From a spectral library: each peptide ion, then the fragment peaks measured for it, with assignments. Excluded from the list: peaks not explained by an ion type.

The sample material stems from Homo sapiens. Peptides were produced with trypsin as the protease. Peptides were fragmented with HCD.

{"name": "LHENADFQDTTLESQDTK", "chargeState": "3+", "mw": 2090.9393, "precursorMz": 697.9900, "ions": [[101.071, 20.3, "Q immonium"], [102.055, 24.0, "E immonium"], [110.072, 25.8, "H immonium"], [120.081, 92.4, "F immonium"], [129.102, 25.7, "y1-H2O"], [147.113, 23.1, "y1"], [199.071, 11.6, "internal DT-H2O"], [215.139, 29.0, "internal TL"], [217.081, 14.0, "internal DT"], [243.134, 26.9, "internal LE"], [244.093, 15.9, "internal EN"], [248.161, 15.7, "y2"], [251.149, 50.0, "b2"], [494.235, 11.6, "b4"], [565.274, 13.3, "b5"], [578.278, 54.4, "y5"], [586.253, 14.0, "b10++"], [627.773, 13.7, "b11-H2O++"], [680.302, 100.0, "b6"], [689.311, 15.6, "y6-H2O"], [707.322, 64.6, "y6"], [820.410, 71.4, "y7"], [827.364, 44.9, "b7"], [921.443, 38.7, "y8"], [955.423, 14.9, "b8"], [1022.496, 13.4, "y9"], [1070.433, 43.9, "b9"], [1137.509, 34.5, "y10"]]}
Reliability: 99%

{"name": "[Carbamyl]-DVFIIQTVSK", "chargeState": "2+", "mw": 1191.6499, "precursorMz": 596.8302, "ions": [[120.081, 51.3, "F immonium"], [129.102, 65.8, "y1-H2O"], [130.086, 11.1, "y1-NH3"], [147.113, 21.4, "y1"], [187.107, 11.5, "internal VS"], [199.180, 32.2, "internal II-CO"], [227.175, 11.6, "internal II"], [230.113, 15.0, "a2"], [233.164, 22.9, "internal FI-CO"], [234.144, 26.7, "y2"], [242.150, 14.2, "internal IQ"], [258.108, 99.8, "b2"], [261.159, 9.2, "internal FI"], [325.186, 11.7, "internal IQT-H2O"], [333.213, 13.4, "y3"], [343.197, 10.7, "internal IQT"], [405.175, 49.5, "b3"], [434.261, 29.3, "y4"], [518.259, 11.9, "b4"], [545.294, 14.1, "y5-NH3"], [562.318, 26.6, "y5"], [675.402, 100.0, "y6"], [788.486, 54.2, "y7"], [935.554, 41.0, "y8"]]}
Reliability: 99%

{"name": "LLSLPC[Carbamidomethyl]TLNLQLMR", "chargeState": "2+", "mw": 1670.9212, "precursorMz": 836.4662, "ions": [[173.128, 6.6, "internal LS-CO"], [175.118, 6.7, "y1"], [199.180, 16.9, "a2"], [201.123, 3.4, "internal LS"], [227.175, 27.3, "b2"], [230.094, 3.4, "internal PC[Carbamidomethyl]-CO"], [258.090, 6.7, "internal PC[Carbamidomethyl]"], [296.196, 42.6, "b3-H2O"], [306.158, 3.0, "y2"], [314.207, 38.1, "b3"], [359.137, 2.9, "internal PC[Carbamidomethyl]T"], [409.280, 6.4, "b4-H2O"], [419.240, 3.5, "y3"], [547.301, 3.2, "y4"], [623.323, 39.6, "y10++"], [679.866, 6.5, "y11++"], [774.424, 8.7, "y6"], [887.510, 6.9, "y7"], [988.559, 13.4, "y8"], [1148.595, 9.0, "y9"], [1245.643, 100.0, "y10"], [1445.765, 11.3, "y12"]]}
Reliability: 99%

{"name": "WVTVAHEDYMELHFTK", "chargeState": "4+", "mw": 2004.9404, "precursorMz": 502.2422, "ions": [[147.112, 21.5, "y1"], [159.091, 100.0, "W immonium"], [173.128, 66.9, "internal VT-CO"], [201.123, 58.4, "internal VT"], [209.103, 35.4, "internal AH"], [248.160, 21.2, "y2"], [251.149, 11.8, "internal LH"], [258.160, 69.3, "a2"], [266.646, 14.2, "y4++"], [285.134, 31.4, "internal HF"], [323.188, 22.4, "y5++"], [395.229, 51.3, "y3"], [497.985, 50.0, "p-NH3++++"], [498.236, 43.3, "p-NH3++++ iso1"], [514.275, 12.9, "y4-H2O"], [532.287, 47.8, "y4"], [574.269, 13.1, "y14+++"], [574.603, 17.9, "y14+++ iso1"], [645.371, 37.3, "y5"], [725.323, 32.2, "y11++"], [760.843, 37.4, "y12++"], [774.413, 43.7, "y6"], [810.378, 11.6, "y13++"], [860.901, 22.6, "y14++"], [905.457, 21.7, "y7"], [1183.550, 15.1, "y9"], [1312.578, 21.2, "y10"]]}
Reliability: 99%